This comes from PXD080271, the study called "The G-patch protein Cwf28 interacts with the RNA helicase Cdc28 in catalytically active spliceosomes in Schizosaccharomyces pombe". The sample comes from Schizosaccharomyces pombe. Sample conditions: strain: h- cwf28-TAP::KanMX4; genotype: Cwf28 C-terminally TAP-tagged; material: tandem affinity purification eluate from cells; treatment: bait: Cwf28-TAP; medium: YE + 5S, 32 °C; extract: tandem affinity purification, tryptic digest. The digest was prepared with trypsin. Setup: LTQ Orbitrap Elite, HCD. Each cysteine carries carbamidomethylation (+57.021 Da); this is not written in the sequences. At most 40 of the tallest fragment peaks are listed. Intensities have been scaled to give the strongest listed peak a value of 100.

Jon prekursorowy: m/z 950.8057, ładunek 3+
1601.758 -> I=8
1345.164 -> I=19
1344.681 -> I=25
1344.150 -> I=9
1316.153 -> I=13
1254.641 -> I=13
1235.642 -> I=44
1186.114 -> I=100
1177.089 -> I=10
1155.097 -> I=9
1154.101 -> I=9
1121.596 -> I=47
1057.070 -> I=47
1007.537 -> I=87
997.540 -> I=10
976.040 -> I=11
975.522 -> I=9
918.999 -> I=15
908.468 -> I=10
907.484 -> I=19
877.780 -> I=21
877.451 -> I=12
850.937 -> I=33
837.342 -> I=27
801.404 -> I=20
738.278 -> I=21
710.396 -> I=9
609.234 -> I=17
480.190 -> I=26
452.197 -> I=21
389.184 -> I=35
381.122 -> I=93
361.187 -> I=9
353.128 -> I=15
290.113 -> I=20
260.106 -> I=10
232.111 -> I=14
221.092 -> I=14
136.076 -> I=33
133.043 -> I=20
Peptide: YGCVEEVLSIVSM[+15.9949]LGEASSLFYRPK
Match confidence: secure, 99%
Modified residues: oxidation on M13
Chemical formula: C127H200N30O40S2
Mass error: -0.9 ppm
Source protein: Pre-mRNA-splicing factor ATP-dependent RNA helicase-like protein cdc28 (cdc28, Q10752)
Taxon: Schizosaccharomyces pombe
Neutral mass: 2849.395 Da
Order not fixed by the main ion series: Y1-G2, L8-S9, S12-L14, G15-A17, S18-L20, F21-K25
Annotation: imm(C(cam)) = 133.043, imm(Y) = 136.076, b2 = 221.092, internal CV-CO = 232.111, internal CV = 260.106, a3 = 353.128, b3 = 381.122, a4 = 452.197, b4 = 480.190, b5 = 609.234, y5 = 710.396, b6 = 738.278, y14++ = 801.404, b7 = 837.342, y15++ = 850.937, y16++ = 907.484, y8 = 997.540, y18++ = 1007.537, y19++ = 1057.070, y20++ = 1121.596, y21++ = 1186.114, y22++ = 1235.642, y11 = 1254.641